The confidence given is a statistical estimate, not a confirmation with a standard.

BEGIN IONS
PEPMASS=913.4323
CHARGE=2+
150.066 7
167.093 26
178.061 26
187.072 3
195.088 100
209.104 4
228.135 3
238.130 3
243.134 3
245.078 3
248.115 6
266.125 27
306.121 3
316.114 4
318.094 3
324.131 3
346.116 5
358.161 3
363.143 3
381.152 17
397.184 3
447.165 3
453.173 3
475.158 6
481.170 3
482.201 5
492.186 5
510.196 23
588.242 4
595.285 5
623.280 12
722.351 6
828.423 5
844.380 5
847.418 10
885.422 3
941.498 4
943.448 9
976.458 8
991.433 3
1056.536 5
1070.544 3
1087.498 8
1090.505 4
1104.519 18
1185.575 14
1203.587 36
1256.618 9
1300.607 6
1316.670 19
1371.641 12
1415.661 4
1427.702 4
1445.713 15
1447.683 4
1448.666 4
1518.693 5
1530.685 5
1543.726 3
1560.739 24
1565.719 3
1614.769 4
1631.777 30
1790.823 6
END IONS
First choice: GHADEIVQERISDDEL
How sure: almost certain
Formula: C75H120N22O31
Share of listed intensity explained: 74%
Organism: Caenorhabditis elegans
Observed mass: 1824.850 Da
Order taken from the database: G1-H2, R10-D14, E15-L16
Peak identities:
m/z 195.09: b2
m/z 1203.59: y10
m/z 1631.78: y14
m/z 266.13: b3
m/z 167.09: a2
m/z 1560.74: y13
m/z 510.20: b5
m/z 1316.67: y11
m/z 1104.52: y9
m/z 381.15: b4
m/z 1445.71: y12
m/z 1185.58: y10-H2O
m/z 623.28: b6
m/z 847.42: y7
m/z 976.46: y8
m/z 1087.50: y9-NH3
m/z 248.12: b3-H2O
m/z 722.35: b7
m/z 492.19: b5-H2O
m/z 482.20: a5
m/z 595.29: a6
m/z 1427.70: y12-H2O
m/z 316.11: int. ADE
m/z 209.10: int. HA
m/z 358.16: y3-H2O
m/z 187.07: int. AD
m/z 245.08: int. DE
m/z 363.14: b4-H2O
m/z 243.13: y2-H2O
m/z 1543.73: y13-NH3
m/z 324.13: int. HAD
m/z 318.09: int. SDD
m/z 1565.72: b14
m/z 228.14: int. VQ
m/z 453.17: int. HADE
m/z 238.13: a3

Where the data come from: The biological material was derived from Caenorhabditis elegans. Recorded for this sample: strain: syp-4::ha(ie29); gfp::cosa-1(meIs8); genotype: HA-tagged SYP-4, GFP-tagged COSA-1; material: meiotic nuclei from germline; time: young adult (48 hours after L1); medium: peptone-enriched nematode growth medium with E. coli OP50; treatment: bait: anti-HA antibody (SYP-4::HA); extract: anti-HA immunoprecipitation, in-gel digestion. Proteins were cut into peptides with chymotrypsin.